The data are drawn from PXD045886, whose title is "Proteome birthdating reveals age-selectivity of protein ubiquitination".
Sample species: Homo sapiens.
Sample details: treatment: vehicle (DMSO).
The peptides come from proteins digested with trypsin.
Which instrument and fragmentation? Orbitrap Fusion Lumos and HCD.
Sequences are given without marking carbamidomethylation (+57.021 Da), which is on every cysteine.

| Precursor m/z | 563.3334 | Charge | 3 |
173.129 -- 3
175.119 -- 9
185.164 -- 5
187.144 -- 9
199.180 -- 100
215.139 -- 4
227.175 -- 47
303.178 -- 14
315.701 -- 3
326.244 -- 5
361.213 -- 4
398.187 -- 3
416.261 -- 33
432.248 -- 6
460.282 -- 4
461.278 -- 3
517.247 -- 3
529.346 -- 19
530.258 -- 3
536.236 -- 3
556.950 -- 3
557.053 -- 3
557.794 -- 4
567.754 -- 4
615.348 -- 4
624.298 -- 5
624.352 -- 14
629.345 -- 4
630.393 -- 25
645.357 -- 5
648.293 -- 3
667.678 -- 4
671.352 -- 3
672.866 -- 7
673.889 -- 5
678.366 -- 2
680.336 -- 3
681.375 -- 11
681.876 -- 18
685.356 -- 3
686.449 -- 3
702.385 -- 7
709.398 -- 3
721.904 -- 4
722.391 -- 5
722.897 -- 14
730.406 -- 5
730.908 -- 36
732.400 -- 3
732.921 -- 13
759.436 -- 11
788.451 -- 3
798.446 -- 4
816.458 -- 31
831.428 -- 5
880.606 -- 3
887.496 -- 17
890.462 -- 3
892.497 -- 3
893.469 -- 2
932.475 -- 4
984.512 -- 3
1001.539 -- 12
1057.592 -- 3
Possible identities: no confident match
Precursor neutral mass: 1686.978 Da